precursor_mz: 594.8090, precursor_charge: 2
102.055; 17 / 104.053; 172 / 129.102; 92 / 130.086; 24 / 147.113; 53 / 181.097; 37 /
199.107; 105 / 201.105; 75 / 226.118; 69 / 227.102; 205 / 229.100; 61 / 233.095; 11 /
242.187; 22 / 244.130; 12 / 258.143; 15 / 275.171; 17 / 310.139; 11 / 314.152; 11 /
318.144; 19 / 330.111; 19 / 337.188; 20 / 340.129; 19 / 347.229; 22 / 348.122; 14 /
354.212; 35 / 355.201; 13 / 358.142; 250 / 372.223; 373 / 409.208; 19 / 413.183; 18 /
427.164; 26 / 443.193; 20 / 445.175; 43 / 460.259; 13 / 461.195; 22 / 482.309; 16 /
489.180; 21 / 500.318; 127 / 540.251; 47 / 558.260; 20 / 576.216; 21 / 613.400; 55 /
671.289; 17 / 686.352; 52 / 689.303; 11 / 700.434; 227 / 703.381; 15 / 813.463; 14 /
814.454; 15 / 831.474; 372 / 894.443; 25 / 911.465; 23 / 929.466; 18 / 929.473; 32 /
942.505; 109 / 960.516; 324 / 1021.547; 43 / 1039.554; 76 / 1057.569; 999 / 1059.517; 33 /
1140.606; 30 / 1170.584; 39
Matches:
  MPEMSIKPQK (99%)
PTMs: none
Theoretical neutral mass: 1187.6043 Da
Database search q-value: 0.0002
Labelled peaks:
y1	147.113
y2	275.171
y3	372.223
y4	500.318
y5	613.400
y6	700.434
y7	831.474
y8	960.516
y9	1057.569
b2	229.100
b3	358.142
b4	489.180
b5	576.216
b6	689.303
y1-H2O	129.102
y1-NH3	130.086
y2-NH3	258.143
y3-H2O	354.212
y3-NH3	355.201
y4-H2O	482.309
y7-H2O	813.463
y7-NH3	814.454
y8-H2O	942.505
y9-H2O	1039.554
b3-H2O	340.129
b6-H2O	671.289
a2	201.105
internal-PE-CO	199.107
internal-PQ	226.118
internal-PE	227.102
internal-IK	242.187
internal-EMS-H2O	330.111
internal-EMS	348.122
internal-PEMS	445.175
internal-MSIK	460.259
internal-PEMSI	558.260
internal-PEMSIK	686.352
immonium E	102.055
immonium M	104.053

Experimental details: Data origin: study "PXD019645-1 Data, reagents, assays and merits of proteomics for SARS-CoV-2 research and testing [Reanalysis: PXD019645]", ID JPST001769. Proteins were cut into peptides with trypsin. These spectra were measured on Orbitrap Fusion Lumos.